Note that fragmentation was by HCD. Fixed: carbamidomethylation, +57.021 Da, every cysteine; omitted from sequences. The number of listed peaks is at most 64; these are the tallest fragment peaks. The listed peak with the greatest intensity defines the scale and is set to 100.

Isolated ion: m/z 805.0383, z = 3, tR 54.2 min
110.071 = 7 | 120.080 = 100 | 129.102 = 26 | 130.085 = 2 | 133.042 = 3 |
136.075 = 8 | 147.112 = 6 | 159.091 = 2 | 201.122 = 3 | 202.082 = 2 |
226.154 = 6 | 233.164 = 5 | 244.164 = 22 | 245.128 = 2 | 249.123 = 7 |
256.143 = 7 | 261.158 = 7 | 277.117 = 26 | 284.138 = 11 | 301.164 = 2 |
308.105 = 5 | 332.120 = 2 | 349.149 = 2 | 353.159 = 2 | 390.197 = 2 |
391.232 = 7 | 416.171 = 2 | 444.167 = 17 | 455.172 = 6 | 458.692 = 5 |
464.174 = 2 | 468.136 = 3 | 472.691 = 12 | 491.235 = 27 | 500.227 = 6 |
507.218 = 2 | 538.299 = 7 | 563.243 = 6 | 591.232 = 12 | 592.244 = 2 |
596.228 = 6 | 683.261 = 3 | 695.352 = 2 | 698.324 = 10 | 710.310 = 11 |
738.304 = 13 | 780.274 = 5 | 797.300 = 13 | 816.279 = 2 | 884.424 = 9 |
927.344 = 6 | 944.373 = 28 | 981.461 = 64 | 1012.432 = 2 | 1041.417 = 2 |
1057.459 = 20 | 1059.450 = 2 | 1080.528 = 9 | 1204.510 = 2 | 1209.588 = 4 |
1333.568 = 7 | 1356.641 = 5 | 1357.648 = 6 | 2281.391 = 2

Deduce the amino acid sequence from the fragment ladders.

Precursor: m/z 805.0383; charge: 3+; neutral mass: 2412.093 Da.

We read the y series from the C-terminus, starting from water plus a proton (19.018):
y1 147.112: +128.094 = K
y2 244.164: +97.052 = P
y3 391.232: +147.068 = F
y4 538.299: +147.067 = F
y5 698.324: +160.025 = C(+57.02)
y7 981.461: +283.137 = a gap that may be P + W (this step gives no order)
y8 1080.528: +99.067 = V
y9 1209.588: +129.060 = E
y10 1356.641: +147.053 = F
Remaining mass between the last y ion and MH+: 1056.46 = an open gap

The b ions, taken from the N-terminus, build up from a proton (1.007):
b? 596.228: +595.221 = an open gap
b? 683.261: +87.033 = S
b? 797.300: +114.039 = N
b? 944.373: +147.073 = F
b? 1057.459: +113.086 = L/I
b? 1204.510: +147.051 = F
b? 1333.568: +129.058 = E

These steps get as far as (595.221 Da)SNFLFEV(283.137 Da)CFFPK, leaving the gaps open. L = Leu or Ile.

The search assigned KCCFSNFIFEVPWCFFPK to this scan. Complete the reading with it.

The gap of 595.221 is KC(+57.02)C(+57.02)F, calculated 595.225.
The gap of 283.137 is PW, calculated 283.132.
Its calculated mass is 2412.089 Da, and the precursor gives 2412.093.

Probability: 0.99
Interpreted peaks:
- imm F, 120.08
- y_1-H2O, 129.10
- y_1-NH3, 130.09
- imm C(cam), 133.04
- y_1, 147.11
- imm W, 159.09
- internal SN, 202.08
- y_2-H2O, 226.15
- internal FI-CO, 233.16
- y_2, 244.16
- internal FP, 245.13
- internal FE-CO, 249.12
- internal PW-CO, 256.14
- internal FI, 261.16
- internal FE, 277.12
- internal PW, 284.14
- internal CF, 308.11
- internal FSN, 349.15
- y_3, 391.23
- internal PWC, 444.17
- internal CFF, 455.17
- b_7-NH3 2+, 464.17
- internal CCF, 468.14
- b_7 2+, 472.69
- y_7 2+, 491.24
- y_4, 538.30
- internal PWCF, 591.23
- b_4, 596.23
- b_5, 683.26
- y_5, 698.32
- internal PWCFF, 738.30
- b_6-NH3, 780.27
- b_6, 797.30
- b_7-NH3, 927.34
- b_7, 944.37
- y_7, 981.46
- b_8, 1057.46
- y_8, 1080.53
- b_9, 1204.51
- y_9, 1209.59
- b_10, 1333.57
- y_10, 1356.64
- y_10 iso1, 1357.65